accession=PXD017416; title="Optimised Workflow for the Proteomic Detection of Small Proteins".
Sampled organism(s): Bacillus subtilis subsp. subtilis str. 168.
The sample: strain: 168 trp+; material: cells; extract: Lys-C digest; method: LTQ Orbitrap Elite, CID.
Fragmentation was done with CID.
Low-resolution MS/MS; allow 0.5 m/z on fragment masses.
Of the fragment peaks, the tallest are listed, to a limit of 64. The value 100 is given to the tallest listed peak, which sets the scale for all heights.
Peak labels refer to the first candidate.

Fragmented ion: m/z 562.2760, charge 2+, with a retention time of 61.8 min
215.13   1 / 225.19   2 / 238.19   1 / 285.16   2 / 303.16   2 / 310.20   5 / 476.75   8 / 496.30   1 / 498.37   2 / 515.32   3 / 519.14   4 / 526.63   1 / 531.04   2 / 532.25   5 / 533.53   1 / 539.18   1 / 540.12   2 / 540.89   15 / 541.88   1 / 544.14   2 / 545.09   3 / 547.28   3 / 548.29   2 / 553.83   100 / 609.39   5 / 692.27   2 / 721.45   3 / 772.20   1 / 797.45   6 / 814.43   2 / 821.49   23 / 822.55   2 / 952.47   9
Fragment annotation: 310.20 y2 +YK, 609.39 y5 +IGE, 821.49 y7 +PD, 952.47 y8 +M, 476.75 y8++, 303.16 b2 +[+43.0058]-KM, 515.32 b4 +PD, 814.43 b7 +IGE, 285.16 b2-H2O, 498.37 b4-NH3, 797.45 b7-NH3, 822.55 y7 13C
Top hit: [+43.0058]-KMPDIGEYK
Posterior probability: 0.80
Could also be: K[+43.0058]MPDIGEYK (prob. 0.10)
The peaks do not settle the modification site.
Protein match: Iron-sulfur cluster assembly protein SufB (sufB, O32162)
Position in protein: 4-12
Neutral mass: 1122.537 Da